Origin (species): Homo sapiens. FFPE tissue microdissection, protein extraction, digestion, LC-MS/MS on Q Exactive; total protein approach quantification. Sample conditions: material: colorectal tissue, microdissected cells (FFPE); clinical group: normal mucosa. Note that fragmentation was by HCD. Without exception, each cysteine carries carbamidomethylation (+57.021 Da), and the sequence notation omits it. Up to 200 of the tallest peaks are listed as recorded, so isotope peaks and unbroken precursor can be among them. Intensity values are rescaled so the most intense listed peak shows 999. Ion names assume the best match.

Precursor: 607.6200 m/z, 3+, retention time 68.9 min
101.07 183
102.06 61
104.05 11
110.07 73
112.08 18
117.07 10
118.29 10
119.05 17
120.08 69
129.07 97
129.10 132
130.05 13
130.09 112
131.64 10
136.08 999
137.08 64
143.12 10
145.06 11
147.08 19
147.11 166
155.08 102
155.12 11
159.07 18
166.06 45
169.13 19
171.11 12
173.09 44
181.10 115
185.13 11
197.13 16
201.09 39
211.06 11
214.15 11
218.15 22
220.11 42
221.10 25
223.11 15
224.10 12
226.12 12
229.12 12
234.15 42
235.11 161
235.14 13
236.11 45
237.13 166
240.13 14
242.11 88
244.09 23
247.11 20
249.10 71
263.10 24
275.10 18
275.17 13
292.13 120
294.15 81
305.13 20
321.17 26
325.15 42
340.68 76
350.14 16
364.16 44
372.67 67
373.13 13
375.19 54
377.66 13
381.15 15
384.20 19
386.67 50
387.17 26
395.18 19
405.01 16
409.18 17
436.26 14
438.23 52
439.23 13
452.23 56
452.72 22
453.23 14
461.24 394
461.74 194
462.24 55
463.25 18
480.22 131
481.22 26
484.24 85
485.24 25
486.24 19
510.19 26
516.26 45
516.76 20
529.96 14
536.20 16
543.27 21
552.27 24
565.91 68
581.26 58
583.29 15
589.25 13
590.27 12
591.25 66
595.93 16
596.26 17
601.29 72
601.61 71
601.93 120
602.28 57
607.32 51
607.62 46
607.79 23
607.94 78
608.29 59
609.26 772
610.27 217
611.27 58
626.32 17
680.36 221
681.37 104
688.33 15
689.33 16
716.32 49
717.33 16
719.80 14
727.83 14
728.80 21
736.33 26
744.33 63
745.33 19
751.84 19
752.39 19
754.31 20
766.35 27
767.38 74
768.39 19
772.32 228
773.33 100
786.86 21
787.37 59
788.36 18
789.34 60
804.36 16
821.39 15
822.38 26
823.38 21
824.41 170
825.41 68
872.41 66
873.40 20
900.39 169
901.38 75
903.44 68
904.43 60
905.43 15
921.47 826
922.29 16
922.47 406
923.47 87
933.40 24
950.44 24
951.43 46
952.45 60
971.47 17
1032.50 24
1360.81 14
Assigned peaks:
Imm-Y	136.08
y9	921.47
b6	609.26
y9 M+1	922.47
y9++	461.24
b7	772.32
y6	680.36
b6 M+1	610.27
y9++ M+1	461.74
Imm-Q	101.07
y8	824.41
b8	900.39
b2	237.13
y1	147.11
y1-H2O	129.10
b5	480.22
int(YQ)	292.13
y1-NH3	130.09
y6 M+1	681.37
int(PG)	155.08
b7 M+1	773.33
int(PGS)	242.11
y9 M+2	923.47
y4	484.24
b3	294.15
y6++	340.68
b8 M+1	901.38
Imm-H	110.07
int(PGSPVY)	601.29
y8 M+1	825.41
b6-H2O	591.25
Imm-Y M+1	137.08
a7	744.33
Imm-E	102.06
y9-NH3	904.43
a6	581.26
b6 M+2	611.27
a5	452.23
y9++ M+2	462.24
y7-H2O++	375.19
int(PGSPV)	438.23
b7++	386.67
precursor+++	607.62
y10-H2O++	516.26
int(AE-CO)	173.09
y2	234.15
int(AE)	201.09
y3	321.17
b7++ M+1	387.17
b5 M+1	481.22
y4 M+1	485.24
y10-NH3	1032.50
int(GN(+0.98)A)	244.09
y9-NH3++	452.72
y10-H2O++ M+1	516.76
b6++	305.13
b7-H2O	754.31
int(PV-CO)	169.13
a7 M+1	745.33
y7++	384.20
b4	409.18
int(PV)	197.13
y9-NH3 M+1	905.43
int(HGN(+0.98)A)	381.15
a5 M+1	453.23
int(PGSPV) M+1	439.23
b7-H2O++	377.66
int(GN(+0.98)AE)	373.13
int(QP)	226.12
int(PGS-H2O)	224.10
int(GS)	145.06
int(GS-CO)	117.07
Best candidate: VHGN(+0.98)AEYQPGSPVYSSK
Conf.: very strong, 99%
Competing matches: nothing close
Modified residues: deamidation on N4
Chemical formula: C80H117N21O28
Source protein: Mucin-2 (MUC2, Q02817)
Order taken from the database: V1-H2, P12-V13